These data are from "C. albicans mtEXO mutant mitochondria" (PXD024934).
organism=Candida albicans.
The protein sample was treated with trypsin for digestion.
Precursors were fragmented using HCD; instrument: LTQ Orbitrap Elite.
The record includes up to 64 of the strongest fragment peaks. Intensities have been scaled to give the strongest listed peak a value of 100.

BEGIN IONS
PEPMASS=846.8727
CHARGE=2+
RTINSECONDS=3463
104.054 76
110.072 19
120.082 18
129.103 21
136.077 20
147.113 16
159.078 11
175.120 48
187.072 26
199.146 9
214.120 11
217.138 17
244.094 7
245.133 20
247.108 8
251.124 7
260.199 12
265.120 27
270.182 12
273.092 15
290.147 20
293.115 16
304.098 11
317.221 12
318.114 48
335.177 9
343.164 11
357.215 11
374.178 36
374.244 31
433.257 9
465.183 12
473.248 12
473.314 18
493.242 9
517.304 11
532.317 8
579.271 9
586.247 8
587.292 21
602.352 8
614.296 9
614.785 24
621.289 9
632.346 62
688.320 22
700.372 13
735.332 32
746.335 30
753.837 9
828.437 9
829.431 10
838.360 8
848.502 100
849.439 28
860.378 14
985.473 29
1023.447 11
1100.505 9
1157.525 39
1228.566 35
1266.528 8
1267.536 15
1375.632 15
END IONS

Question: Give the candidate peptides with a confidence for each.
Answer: DAMFAGDHINTTEDR
Confidence: high
Runners-up: none close

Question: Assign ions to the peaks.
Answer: 104.05 = Imm-M | 110.07 = Imm-H | 120.08 = Imm-F | 159.08 = a2 | 175.12 = y1 | 187.07 = b2 | 244.09 = internal AGD | 290.15 = y2 | 318.11 = b3 | 465.18 = b4 | 493.24 = y8 2+ | 579.27 = y10 2+ | 614.79 = y11 2+ | 621.29 = y5 | 688.32 = y12 2+ | 735.33 = y6 | 753.84 = y13 2+ | 838.36 = prec-NH3 2+ | 985.47 = y8 | 1100.51 = y9 | 1157.53 = y10 | 1228.57 = y11 | 1375.63 = y12
Probably co-isolated: EYMGDAYNPTDEER (2+), giving 293.12 = b2 | 746.34 = y6 | 860.38 = y7 | 1023.45 = y8 | 1266.53 = y11